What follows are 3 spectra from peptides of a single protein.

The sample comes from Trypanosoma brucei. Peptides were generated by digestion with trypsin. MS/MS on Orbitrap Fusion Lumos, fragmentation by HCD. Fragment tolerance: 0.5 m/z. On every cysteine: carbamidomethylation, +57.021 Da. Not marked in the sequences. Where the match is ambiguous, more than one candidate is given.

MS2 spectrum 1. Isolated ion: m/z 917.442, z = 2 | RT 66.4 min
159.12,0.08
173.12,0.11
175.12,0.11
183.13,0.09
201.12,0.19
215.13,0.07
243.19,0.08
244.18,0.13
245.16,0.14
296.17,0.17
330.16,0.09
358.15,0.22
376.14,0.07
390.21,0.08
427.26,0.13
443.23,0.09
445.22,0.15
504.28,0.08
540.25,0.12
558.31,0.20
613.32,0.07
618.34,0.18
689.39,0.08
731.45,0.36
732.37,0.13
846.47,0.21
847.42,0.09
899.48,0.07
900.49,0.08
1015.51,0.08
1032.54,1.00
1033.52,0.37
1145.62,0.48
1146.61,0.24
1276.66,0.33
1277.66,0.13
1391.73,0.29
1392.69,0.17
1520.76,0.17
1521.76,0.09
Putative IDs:
* LSLEDMIDADINNSQR, 99%
Explained peaks:
  173.12 a2
  175.12 y1
  183.13 b2-H2O
  201.12 b2
  296.17 b3-H2O
  390.21 y3
  443.23 b4
  504.28 y4
  540.25 b5-H2O
  558.31 b5
  618.34 y5
  689.39 b6
  731.45 y6
  732.37 y6+i
  846.47 y7
  847.42 y7+i
  900.49 y8-NH3
  1015.51 y9-NH3
  1032.54 y9
  1033.52 y9+i
  1145.62 y10
  1146.61 y10+i
  1276.66 y11
  1277.66 y11+i
  1391.73 y12
  1392.69 y12+i
  1520.76 y13
  1521.76 y13+i

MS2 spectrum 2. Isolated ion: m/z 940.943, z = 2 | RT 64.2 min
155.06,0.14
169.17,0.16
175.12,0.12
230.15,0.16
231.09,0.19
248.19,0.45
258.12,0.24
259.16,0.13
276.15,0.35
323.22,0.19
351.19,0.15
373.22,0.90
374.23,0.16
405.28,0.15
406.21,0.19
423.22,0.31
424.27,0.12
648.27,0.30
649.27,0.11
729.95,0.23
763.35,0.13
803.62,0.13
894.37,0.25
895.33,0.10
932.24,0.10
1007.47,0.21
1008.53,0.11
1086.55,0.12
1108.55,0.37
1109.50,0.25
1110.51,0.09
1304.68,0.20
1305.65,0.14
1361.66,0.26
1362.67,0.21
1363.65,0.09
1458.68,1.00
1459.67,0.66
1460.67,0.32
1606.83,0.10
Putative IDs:
* QFFPGPVTLMDCDPTR, 98%
Explained peaks:
  175.12 y1
  248.19 a2
  258.12 b2-H2O
  276.15 y2 or b2
  373.22 y3
  374.23 y3+i
  405.28 b3-H2O
  406.21 b3-NH3
  423.22 b3
  424.27 b3+i
  648.27 y5
  649.27 y5+i
  729.95 y13^2
  763.35 y6
  803.62 y14^2
  894.37 y7
  895.33 y7+i
  932.24 precursor-H2O^2
  1007.47 y8
  1008.53 y8+i
  1108.55 y9
  1109.50 y9+i
  1304.68 y11
  1305.65 y11+i
  1361.66 y12
  1362.67 y12+i
  1458.68 y13
  1459.67 y13+i

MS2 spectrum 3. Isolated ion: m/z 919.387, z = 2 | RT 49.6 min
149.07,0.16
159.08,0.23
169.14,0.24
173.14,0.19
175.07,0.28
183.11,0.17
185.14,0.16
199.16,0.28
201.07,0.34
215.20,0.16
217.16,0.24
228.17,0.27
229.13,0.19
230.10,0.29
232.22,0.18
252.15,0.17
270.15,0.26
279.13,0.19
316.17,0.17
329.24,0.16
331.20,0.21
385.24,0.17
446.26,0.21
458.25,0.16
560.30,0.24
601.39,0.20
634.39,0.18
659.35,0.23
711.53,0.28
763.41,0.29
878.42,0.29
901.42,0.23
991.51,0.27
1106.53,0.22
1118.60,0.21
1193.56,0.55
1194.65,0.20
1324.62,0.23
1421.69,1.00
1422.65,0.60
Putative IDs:
* EASEPMSDLDECLEGR, 99%
Explained peaks:
  173.14 a2
  175.07 y1
  183.11 b2-H2O
  201.07 b2
  215.20 y2-NH3
  232.22 y2
  270.15 b3-H2O
  634.39 y5
  711.53 y12^2
  763.41 y6
  878.42 y7
  991.51 y8
  1106.53 y9
  1193.56 y10
  1194.65 y10+i
  1324.62 y11
  1421.69 y12
  1422.65 y12+i

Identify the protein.
DUF2779 domain-containing protein (Tb11.02.4660, Q384Y7).

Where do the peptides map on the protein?
EASEPMSDLDECLEGR (37-52), QFFPGPVTLMDCDPTR (317-332), LSLEDMIDADINNSQR (340-355).

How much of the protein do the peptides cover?
Out of 967 residues, 48; that is 5%.